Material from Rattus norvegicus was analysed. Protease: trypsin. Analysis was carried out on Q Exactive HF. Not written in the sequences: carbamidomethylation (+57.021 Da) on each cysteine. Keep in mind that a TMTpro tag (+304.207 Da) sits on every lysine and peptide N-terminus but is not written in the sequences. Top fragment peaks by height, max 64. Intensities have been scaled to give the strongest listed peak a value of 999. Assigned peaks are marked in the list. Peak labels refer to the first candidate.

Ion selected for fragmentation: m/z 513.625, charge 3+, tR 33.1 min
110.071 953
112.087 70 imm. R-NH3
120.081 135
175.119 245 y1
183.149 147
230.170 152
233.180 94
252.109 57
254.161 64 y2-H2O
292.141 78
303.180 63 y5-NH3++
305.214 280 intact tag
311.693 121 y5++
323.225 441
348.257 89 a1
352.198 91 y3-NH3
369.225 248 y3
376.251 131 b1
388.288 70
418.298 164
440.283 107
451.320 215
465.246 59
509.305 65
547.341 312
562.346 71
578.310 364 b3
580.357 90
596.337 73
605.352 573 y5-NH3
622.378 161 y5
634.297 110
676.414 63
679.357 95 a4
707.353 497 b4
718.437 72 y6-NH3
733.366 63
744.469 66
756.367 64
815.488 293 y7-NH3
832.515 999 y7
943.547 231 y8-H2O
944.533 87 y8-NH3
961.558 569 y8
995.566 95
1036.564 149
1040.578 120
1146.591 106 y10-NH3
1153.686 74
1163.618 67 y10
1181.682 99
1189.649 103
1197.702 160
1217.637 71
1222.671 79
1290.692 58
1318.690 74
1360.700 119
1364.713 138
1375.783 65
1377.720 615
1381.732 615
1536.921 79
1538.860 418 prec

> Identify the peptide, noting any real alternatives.
ASDEPLPRPPR
Estimated probability: 99%